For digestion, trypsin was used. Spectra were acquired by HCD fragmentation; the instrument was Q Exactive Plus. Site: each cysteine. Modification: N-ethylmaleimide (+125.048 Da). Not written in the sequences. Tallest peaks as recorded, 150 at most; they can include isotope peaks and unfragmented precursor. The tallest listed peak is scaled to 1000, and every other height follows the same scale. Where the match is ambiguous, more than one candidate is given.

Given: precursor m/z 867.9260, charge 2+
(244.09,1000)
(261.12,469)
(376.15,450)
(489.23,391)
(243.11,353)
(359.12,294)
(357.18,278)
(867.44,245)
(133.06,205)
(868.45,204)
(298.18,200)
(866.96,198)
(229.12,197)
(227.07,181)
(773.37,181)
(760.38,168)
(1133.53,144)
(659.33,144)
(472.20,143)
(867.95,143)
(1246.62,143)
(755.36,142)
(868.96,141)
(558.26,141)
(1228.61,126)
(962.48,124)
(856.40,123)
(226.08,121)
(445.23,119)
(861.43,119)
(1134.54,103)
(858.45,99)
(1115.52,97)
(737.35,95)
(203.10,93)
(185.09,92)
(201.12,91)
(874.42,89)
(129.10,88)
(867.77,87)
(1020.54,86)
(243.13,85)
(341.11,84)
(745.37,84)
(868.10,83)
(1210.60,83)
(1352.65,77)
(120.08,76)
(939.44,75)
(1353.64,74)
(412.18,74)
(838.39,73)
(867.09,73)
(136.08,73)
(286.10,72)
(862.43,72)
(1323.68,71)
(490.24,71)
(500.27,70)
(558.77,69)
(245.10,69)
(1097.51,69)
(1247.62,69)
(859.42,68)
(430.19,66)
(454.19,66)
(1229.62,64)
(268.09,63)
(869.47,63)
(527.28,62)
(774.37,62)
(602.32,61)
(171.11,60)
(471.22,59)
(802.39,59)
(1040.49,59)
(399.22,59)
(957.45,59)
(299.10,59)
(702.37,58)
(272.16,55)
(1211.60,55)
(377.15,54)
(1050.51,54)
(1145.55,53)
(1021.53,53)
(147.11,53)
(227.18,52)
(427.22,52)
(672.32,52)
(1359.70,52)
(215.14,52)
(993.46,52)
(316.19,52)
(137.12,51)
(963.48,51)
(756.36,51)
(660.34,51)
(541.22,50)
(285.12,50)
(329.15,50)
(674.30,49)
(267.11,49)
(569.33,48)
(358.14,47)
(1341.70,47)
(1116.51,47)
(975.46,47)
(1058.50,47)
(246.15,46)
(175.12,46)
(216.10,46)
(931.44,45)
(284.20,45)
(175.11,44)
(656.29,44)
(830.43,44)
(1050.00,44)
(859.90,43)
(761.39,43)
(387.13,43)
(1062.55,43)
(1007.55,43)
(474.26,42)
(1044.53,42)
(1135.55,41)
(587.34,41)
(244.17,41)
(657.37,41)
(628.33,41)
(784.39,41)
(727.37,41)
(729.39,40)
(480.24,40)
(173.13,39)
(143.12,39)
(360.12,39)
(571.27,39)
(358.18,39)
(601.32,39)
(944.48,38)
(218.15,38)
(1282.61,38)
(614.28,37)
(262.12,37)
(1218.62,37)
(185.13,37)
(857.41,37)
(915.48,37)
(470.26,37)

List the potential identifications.
TTLEN[+0.9840]GGVTTTGILDQN (95%)

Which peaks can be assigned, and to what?
133.06 y1; 143.12 internal GI-CO; 171.11 internal GI; 173.13 internal VT-CO; 175.11 a2; 185.09 b2-H2O; 201.12 internal VT; 203.10 b2; 215.14 internal TL; 227.18 internal IL; 229.12 internal LD; 243.11 y2-H2O; 243.13 internal LE; 244.09 y2-NH3; 245.10 y2-NH3 isotope; 261.12 y2; 262.12 y2 isotope; 272.16 internal TGI; 284.20 internal GIL; 298.18 b3-H2O; 316.19 b3; 329.15 internal N[+0.9840]GGV; 357.18 internal LDQ; 358.14 y3-H2O; 358.18 internal LDQ isotope; 359.12 y3-NH3; 360.12 y3-NH3 isotope; 376.15 y3; 377.15 y3 isotope; 399.22 internal GILD; 427.22 b4-H2O; 445.23 b4; 470.26 internal ILDQ; 471.22 y4-H2O; 472.20 y4-NH3; 489.23 y4; 490.24 y4 isotope; 602.32 y5; 656.29 b7-H2O; 659.33 y6; 660.34 y6 isotope; 674.30 b7; 745.37 a8; 755.36 b8-H2O; 756.36 b8-H2O isotope; 760.38 y7; 761.39 y7 isotope; 773.37 b8; 774.37 b8 isotope; 856.40 b9-H2O; 857.41 b9-H2O isotope; 861.43 y8; 862.43 y8 isotope; 874.42 b9; 944.48 y9-H2O; 957.45 b10-H2O; 962.48 y9; 963.48 y9 isotope; 975.46 b10; 1044.53 y10-NH3; 1058.50 b11-H2O; 1115.52 b12-H2O; 1133.53 b12; 1134.54 b12 isotope; 1135.55 b12 2nd isotope; 1218.62 a13; 1228.61 b13-H2O; 1229.62 b13-H2O isotope; 1246.62 b13; 1247.62 b13 isotope; 1341.70 b14-H2O; 1359.70 b14

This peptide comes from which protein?
Very long-chain specific acyl-CoA dehydrogenase, mitochondrial (CG7461-RB, C9QPI7), residues 628 to 644; number of other genes with the same peptide: 1.

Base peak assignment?
m/z 244.09 is assigned as y2-NH3, that is, the last 2 residues (QN), charge 1+ after loss of ammonia.

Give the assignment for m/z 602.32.
Peak m/z 602.32 -> y5: the last 5 residues (ILDQN), charge 1+.

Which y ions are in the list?
y1, y2, y3, y4, y5, y6, y7, y8 and y9.